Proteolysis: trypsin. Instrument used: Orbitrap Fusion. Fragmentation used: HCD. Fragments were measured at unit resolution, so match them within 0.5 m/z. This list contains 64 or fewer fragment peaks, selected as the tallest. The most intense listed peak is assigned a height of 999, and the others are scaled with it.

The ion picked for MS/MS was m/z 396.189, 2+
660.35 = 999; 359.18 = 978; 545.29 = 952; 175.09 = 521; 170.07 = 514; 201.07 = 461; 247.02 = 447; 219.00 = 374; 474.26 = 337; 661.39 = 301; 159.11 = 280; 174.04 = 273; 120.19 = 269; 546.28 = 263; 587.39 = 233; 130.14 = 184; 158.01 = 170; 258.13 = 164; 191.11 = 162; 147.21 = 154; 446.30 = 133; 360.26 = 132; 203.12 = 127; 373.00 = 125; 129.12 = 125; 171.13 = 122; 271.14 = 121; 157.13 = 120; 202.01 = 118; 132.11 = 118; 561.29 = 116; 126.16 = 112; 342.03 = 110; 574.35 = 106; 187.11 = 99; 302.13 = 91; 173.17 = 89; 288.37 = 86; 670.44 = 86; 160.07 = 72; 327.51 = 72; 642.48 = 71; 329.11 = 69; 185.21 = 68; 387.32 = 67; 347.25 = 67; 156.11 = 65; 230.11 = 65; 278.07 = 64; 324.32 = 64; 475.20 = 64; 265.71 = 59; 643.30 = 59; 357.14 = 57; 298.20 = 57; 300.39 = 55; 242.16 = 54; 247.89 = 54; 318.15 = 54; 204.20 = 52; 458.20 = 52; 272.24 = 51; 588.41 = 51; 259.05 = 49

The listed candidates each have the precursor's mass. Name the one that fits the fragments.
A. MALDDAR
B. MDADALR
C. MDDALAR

Which one? B, MDADALR. Counting the matched b and y ions gives 4 for A, 8 for B and 6 for C.

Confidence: 99%
Peak annotations:
- 175.09: y1 +R
- 359.18: y3 +AL
- 474.26: y4 +D
- 545.29: y5 +A
- 660.35: y6 +D
- 247.02: b2 +MD
- 318.15: b3 +A
- 157.13: y1-H2O
- 271.14: y2-NH3
- 219.00: a2
- 387.32: parent-H2O^2+
- 360.26: y3 isotope
- 475.20: y4 isotope
- 546.28: y5 isotope
- 661.39: y6 isotope